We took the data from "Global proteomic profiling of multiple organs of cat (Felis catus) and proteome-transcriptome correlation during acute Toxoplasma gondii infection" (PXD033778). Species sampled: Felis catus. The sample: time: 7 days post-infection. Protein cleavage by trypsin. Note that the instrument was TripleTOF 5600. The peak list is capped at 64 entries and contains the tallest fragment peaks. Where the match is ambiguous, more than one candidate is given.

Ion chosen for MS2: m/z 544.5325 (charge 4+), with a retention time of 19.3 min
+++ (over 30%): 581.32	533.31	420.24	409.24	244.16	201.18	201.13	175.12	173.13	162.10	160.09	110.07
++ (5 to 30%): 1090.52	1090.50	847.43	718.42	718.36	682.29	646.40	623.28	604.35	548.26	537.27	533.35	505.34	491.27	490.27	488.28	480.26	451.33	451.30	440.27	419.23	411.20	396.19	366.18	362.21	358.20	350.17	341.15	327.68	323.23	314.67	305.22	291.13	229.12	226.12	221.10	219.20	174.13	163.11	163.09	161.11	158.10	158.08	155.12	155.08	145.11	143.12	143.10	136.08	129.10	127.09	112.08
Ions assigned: y1 at 175.12; internal PGPGG at 366.18; y3 at 409.24; b1 at 420.24; y4 at 480.26; a2 at 505.34; y16³⁺ at 548.26; y5 at 581.32; b3 at 646.40; y6 at 718.36; y7 at 847.43; y10 at 1090.50
Best hit: (itraq8)-DLLSTPGPGGEEHTAPHR [high]
Elemental formula: C86[13C]7H147N28[15N]O31; Calculated monoisotopic mass: 2174.1023 Da; Intensity explained: 25%; Bonds covered: 10 of 17; Species: Felis catus